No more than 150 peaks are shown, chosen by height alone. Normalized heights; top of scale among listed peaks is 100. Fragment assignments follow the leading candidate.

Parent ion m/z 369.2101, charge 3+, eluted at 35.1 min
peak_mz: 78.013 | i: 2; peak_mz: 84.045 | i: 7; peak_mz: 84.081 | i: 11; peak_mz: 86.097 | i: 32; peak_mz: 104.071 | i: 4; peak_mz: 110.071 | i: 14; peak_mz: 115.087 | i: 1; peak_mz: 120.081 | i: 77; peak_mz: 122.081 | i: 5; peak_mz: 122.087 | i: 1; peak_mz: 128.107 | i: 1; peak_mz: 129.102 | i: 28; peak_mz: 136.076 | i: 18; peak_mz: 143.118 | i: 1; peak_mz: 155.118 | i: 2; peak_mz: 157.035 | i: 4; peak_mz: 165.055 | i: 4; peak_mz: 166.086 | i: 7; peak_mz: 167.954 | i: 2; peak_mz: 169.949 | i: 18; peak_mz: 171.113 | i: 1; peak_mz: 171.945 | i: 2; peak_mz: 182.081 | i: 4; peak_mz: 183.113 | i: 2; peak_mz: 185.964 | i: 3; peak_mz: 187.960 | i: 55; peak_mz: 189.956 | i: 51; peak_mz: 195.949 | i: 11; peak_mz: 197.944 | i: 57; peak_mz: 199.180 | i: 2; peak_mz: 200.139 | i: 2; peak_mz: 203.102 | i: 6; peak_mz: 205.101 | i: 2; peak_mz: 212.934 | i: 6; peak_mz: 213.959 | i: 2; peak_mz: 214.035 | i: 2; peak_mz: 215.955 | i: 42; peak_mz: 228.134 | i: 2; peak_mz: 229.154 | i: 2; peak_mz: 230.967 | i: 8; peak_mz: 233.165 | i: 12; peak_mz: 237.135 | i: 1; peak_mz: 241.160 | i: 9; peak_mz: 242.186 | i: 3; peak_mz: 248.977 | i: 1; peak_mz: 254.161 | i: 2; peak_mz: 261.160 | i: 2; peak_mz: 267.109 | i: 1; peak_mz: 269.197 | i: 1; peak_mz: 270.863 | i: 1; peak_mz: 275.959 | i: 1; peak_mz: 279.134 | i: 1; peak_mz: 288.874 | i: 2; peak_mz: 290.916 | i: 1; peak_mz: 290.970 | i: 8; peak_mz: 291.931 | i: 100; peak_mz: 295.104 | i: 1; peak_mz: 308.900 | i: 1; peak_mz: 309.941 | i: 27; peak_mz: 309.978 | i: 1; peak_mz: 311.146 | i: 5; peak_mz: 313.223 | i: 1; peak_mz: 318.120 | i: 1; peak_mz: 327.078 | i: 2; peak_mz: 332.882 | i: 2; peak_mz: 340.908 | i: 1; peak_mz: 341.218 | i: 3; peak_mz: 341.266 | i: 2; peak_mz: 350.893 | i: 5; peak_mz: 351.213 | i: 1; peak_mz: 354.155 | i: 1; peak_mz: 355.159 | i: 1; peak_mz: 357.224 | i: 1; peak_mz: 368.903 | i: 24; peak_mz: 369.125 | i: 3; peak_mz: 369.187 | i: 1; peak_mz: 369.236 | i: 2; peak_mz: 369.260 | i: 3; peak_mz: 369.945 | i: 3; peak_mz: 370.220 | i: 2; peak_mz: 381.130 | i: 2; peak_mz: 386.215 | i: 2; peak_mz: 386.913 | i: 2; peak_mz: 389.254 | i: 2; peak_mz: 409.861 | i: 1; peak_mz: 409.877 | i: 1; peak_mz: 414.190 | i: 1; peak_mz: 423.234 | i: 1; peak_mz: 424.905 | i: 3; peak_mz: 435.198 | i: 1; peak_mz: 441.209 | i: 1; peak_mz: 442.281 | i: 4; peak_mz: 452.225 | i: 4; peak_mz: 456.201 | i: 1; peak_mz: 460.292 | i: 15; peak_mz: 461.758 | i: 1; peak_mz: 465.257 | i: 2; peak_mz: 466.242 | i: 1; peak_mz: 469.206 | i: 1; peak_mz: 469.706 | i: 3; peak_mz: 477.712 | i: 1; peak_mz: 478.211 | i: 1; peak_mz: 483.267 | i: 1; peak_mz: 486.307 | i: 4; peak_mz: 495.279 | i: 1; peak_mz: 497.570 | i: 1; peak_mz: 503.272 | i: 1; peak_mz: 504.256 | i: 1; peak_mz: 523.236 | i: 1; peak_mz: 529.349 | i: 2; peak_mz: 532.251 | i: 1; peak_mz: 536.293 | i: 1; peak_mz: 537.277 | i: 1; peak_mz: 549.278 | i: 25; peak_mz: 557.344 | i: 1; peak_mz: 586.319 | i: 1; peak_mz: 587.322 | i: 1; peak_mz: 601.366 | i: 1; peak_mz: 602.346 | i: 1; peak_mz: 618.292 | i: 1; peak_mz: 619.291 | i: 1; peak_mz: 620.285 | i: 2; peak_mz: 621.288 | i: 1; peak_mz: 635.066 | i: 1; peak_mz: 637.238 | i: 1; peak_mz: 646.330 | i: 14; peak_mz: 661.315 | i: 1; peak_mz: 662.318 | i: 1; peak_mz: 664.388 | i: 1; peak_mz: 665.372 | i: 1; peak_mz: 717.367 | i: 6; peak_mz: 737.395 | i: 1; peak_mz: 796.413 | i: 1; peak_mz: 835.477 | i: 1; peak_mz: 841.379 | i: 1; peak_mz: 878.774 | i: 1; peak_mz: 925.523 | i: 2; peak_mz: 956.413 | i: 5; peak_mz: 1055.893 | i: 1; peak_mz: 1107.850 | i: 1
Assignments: 84.081: immonium K-NH3, 86.097: immonium L/I, 120.081: immonium F, 136.076: immonium Y, 182.081: y1+, 233.165: a2+, 261.160: b2+, 313.223: IKA internal, 351.213: PPR internal, 389.254: b3+, 423.234: y7++, 435.198: y3-NH3+, 442.281: b4-H2O+, 452.225: y3+, 460.292: b4+, 465.257: PPRN internal, 529.349: a5+, 532.251: y4-NH3+, 549.278: y4+, 557.344: b5+, 646.330: y5+, 717.367: y6+
First choice: FIKAPPRNY [0.99]
PTMs: none
Explained intensity: 27%
Protein: Dolichyl-diphosphooligosaccharide--protein glycosyltransferase subunit TUSC3 (TUSC3, Q13454)
Location: 76-84
Species: Homo sapiens
Order taken from the database: F1-I2, R7-N8

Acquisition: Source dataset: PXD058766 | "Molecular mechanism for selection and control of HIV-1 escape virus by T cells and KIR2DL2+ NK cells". The study covers Homo sapiens and Human immunodeficiency virus 1. Digestion enzyme: none used. Instrument used: Q Exactive HF.